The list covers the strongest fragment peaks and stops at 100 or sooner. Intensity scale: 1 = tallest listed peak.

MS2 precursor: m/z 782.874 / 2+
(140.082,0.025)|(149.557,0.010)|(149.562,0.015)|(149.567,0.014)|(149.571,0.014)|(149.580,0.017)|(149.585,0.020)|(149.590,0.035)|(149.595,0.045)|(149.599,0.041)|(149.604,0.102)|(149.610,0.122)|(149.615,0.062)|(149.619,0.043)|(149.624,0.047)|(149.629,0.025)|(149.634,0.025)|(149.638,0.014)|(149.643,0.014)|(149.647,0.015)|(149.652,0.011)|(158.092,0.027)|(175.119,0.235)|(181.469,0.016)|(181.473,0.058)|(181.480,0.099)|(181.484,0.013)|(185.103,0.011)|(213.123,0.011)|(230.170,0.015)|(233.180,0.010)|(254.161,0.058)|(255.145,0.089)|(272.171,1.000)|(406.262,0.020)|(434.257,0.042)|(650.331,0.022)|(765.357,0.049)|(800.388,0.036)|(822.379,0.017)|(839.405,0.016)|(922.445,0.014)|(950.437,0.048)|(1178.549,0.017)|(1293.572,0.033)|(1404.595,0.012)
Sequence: (+304.21)-ESEDGQIDDPR (99%)
Modified residues: a TMTpro tag on the N-terminus
Chemical formula: C57[13C]7H102N16[15N]2O27
Share of listed intensity explained: 64%
Cleavages seen: 8 of 10
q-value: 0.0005
From protein: Junctional cadherin 5-associated protein (Jcad, Q5DTX6)
Species: Mus musculus
Observed mass: 1563.733 Da
Stretches of unproven order: S2-E3, I7-D8
Peak identities: y1-NH3 at 158.092 | y1 at 175.119 | y2-H2O at 254.161 | y2-NH3 at 255.145 | y2 at 272.171 | a1 at 406.262 | b1 at 434.257 | b3 at 650.331 | b4 at 765.357 | y7 at 800.388 | b5 at 822.379 | a6 at 922.445 | b6 at 950.437 | b8 at 1178.549 | b9 at 1293.572

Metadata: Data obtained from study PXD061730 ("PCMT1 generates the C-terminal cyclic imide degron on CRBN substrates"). Organisms in this study: Homo sapiens and Mus musculus. The study tests whether the enzyme PCMT1 forms the C-terminal cyclic imide degron recognised by cereblon (CRBN), and how PCMT1 and CRBN regulate substrates such as GLUL and PPA1. The deposited runs are high-pH fractions of one TMT-multiplexed proteome of hippocampus from wild-type and Crbn knockout mice, with 4 mice per genotype. Conditions of this sample: run type: fraction series; material: hippocampus; tmt channels: wild type and Crbn knockout mice (4 each); fraction: 7. The peptides come from proteins digested with trypsin. Spectra were recorded on Orbitrap Eclipse using HCD fragmentation.